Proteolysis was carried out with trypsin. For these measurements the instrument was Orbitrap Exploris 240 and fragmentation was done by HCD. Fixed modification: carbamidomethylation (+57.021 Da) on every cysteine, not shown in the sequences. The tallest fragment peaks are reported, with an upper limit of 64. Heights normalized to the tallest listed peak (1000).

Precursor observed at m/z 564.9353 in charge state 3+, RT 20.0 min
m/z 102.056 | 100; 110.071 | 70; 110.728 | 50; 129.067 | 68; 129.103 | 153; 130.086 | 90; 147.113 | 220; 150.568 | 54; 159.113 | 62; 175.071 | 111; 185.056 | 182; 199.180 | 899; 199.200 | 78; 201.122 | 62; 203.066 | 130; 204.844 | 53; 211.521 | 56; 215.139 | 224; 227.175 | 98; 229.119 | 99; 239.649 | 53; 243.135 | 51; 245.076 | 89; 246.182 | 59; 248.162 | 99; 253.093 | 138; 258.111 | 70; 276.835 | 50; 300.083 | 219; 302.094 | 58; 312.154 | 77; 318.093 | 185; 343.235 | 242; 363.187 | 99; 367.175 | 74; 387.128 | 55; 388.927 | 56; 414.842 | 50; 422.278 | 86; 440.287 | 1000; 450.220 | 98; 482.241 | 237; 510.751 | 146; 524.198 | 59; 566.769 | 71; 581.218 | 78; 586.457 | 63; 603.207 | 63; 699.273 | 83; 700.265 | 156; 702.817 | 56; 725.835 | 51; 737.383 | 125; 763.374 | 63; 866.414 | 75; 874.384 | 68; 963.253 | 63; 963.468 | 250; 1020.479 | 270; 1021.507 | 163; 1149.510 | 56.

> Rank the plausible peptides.
#1 IIDSDEGPECHPPVK	99%

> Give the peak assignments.
- immonium E, 102.056
- immonium H, 110.071
- y1-H2O+, 129.103
- y1-NH3+, 130.086
- y1+, 147.113
- int(DS-CO), 175.071
- int(DS-H2O), 185.056
- a2+, 199.180
- int(ID-CO), 201.122
- int(DS), 203.066
- b2+, 227.175
- int(ID), 229.119
- int(DE), 245.076
- y2+, 246.182
- int(DSD-H2O), 300.083
- int(DSD), 318.093
- y3+, 343.235
- y4-H2O+, 422.278
- y4+, 440.287
- y8++, 482.241
- y9++, 510.751
- y10-NH3++, 566.769
- y6+, 737.383
- y7+, 866.414
- y8+, 963.468
- y9+, 1020.479

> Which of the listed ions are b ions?
b2.